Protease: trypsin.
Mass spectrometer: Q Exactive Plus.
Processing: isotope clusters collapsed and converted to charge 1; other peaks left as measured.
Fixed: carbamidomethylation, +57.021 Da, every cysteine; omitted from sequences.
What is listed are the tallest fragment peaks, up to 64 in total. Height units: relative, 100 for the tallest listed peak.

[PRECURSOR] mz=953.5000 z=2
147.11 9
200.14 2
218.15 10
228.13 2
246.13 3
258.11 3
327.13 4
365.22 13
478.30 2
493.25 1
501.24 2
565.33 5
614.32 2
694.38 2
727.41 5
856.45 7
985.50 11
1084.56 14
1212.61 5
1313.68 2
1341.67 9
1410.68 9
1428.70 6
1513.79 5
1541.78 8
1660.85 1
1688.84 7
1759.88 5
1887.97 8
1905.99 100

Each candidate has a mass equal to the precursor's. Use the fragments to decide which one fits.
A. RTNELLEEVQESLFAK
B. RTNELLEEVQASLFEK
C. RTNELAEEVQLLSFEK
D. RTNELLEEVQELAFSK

Chosen: A (RTNELLEEVQESLFAK). Totals of matched b and y ions: 19 for A, 11 for B, 4 for C and 13 for D.

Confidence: confident, 99%
Identified fragments:
y1	147.11
y2-H2O	200.14
y2	218.15
internal VQ	228.13
internal QE	258.11
y3	365.22
y4	478.30
b8²⁺	493.25
b4	501.24
y5	565.33
b5	614.32
y6	694.38
b6	727.41
b7	856.45
b8	985.50
b9	1084.56
b10	1212.61
a11	1313.68
b11	1341.67
b12-H2O	1410.68
b12	1428.70
a13	1513.79
b13	1541.78
a14	1660.85
b14	1688.84
b15	1759.88
prec	1905.99